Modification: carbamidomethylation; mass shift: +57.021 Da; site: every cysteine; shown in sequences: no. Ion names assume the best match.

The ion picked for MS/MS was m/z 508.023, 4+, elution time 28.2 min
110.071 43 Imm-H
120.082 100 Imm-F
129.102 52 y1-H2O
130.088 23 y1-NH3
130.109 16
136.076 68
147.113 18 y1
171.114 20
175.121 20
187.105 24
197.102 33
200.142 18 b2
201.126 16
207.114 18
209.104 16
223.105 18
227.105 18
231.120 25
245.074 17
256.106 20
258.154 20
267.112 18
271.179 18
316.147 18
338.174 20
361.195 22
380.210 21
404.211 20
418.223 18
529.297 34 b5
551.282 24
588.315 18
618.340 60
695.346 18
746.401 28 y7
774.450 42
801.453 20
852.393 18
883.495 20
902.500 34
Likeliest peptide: KALSEFQAALSHGGKDLEK
Est. probability: 0.60
Competing matches: anything else 0.40

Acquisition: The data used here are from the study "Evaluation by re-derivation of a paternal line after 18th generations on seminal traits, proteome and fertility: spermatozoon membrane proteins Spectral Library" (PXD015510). The analysed material came from Oryctolagus cuniculus cuniculus. Conditions of this sample: strain: paternal line R; material: spermatozoa. Cleaved with trypsin. The instrument used was TripleTOF 5600.